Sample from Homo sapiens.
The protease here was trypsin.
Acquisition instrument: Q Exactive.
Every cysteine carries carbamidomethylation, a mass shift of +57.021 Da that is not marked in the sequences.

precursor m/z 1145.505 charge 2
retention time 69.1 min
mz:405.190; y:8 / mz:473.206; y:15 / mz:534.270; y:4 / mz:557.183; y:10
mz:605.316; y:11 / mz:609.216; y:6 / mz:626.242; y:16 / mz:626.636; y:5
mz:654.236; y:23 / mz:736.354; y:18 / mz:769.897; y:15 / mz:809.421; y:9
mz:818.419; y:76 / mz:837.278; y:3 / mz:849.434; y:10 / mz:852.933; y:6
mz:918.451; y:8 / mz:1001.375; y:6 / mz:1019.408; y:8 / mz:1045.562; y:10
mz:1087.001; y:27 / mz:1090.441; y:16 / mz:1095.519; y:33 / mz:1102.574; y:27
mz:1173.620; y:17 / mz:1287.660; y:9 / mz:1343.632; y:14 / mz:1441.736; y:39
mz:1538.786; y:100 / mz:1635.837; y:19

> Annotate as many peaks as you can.
* 605.316 = y(5)+
* 736.354 = y(6)+ +M
* 849.434 = y(7)+ +I
* 1045.562 = y(9)+ +PV
* 1102.574 = y(10)+ +G
* 1173.620 = y(11)+ +A
* 1287.660 = y(12)+ +N
* 1441.736 = y(14)+ +PG
* 1538.786 = y(15)+ +P
* 769.897 = y(15)++
* 1635.837 = y(16)+ +P
* 818.419 = y(16)++
* 809.421 = y(16)-H2O++
* 852.933 = y(17)-H3PO4++
* 918.451 = y(18)-H3PO4++
* 557.183 = b(5)-H3PO4+
* 654.236 = b(6)-H3PO4+
* 1019.408 = b(10)-H3PO4+
* 1090.441 = b(11)-H3PO4+
* 534.270 = internal PPPGNA

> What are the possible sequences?
(-17.03)-QMNMS(+79.97)PPPGNAGPVIMSIEEK
Probability: 0.99
Next best: none close